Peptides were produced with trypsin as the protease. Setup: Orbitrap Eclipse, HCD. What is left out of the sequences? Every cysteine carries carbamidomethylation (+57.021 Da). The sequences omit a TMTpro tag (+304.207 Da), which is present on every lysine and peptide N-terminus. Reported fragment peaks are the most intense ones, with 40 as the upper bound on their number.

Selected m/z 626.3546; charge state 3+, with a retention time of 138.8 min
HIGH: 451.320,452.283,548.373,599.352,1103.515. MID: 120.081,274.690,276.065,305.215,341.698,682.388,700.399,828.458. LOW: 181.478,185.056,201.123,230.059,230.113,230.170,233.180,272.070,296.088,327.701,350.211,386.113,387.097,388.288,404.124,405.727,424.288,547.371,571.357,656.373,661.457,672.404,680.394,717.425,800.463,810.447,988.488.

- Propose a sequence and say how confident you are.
  * FFTQCDILPK [firm]

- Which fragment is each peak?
  Imm-F at 120.08, int TQ at 230.11, y2++ at 274.69, int CD at 276.07, tag ion at 305.22, int QCD at 404.12, a1 at 424.29, y1 at 451.32, b1 at 452.28, y2 at 548.37, a2 at 571.36, b2 at 599.35, y3 at 661.46, a3 at 672.40, b3-H2O at 682.39, b3 at 700.40, a4 at 800.46, b4-H2O at 810.45, b4 at 828.46, b5 at 988.49, b6 at 1103.52

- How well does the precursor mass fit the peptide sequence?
  Error +0.3 ppm vs. calculated m/z 626.3544.